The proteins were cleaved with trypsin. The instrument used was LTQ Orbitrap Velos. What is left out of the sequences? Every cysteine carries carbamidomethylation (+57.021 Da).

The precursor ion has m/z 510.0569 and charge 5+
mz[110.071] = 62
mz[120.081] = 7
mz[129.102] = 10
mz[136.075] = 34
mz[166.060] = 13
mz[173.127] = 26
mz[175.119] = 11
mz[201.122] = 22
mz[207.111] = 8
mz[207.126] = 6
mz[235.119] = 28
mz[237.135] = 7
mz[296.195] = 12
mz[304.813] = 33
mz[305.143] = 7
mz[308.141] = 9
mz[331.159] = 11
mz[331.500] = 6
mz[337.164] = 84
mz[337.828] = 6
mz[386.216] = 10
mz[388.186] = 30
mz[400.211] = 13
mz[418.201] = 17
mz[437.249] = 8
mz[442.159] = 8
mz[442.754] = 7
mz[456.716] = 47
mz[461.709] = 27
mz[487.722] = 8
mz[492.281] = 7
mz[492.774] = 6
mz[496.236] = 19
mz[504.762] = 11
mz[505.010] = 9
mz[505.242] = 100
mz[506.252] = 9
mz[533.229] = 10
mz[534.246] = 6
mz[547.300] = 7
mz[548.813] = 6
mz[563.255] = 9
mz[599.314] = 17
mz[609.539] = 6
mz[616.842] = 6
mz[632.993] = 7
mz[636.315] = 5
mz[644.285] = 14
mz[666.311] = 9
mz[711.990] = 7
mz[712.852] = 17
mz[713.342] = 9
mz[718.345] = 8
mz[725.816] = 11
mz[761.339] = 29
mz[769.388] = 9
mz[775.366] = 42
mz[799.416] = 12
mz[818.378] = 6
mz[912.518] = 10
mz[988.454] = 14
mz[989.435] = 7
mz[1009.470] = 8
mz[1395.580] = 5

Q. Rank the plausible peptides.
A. LSLVHPQHIAYYDPHGGKDNER, 99%

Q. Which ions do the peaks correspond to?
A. Imm-H = 110.071; Imm-Y = 136.075; a2 = 173.127; y1 = 175.119; b2 = 201.122; internal HP = 235.119; internal VH = 237.135; b3-H2O = 296.195; y8^3 = 304.813; y9^3 = 337.164; y7^2 = 388.186; y3 = 418.201; internal SLVH = 437.249; internal YYD = 442.159; y8^2 = 456.716; y9-H2O^2 = 496.236; y9^2 = 505.242; y4 = 533.229; internal PQHIA = 547.300; b10^2 = 548.813; y11^2 = 644.285; y17^3 = 666.311; y18^3 = 711.990; y6 = 718.345; y12^2 = 725.816; y13^2 = 761.339; b13^2 = 769.388; y7 = 775.366; y9 = 1009.470

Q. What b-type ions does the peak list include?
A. b2, b10 and b13.

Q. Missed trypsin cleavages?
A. Missed after K18; count 1.

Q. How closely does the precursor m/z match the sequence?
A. Theoretical m/z = 510.0565, thus error = +0.7 ppm.

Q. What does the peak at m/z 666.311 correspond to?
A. m/z 666.311 is labelled y17^3, which refers to the last 17 residues (PQHIAYYDPHGGKDNER), charge 3+.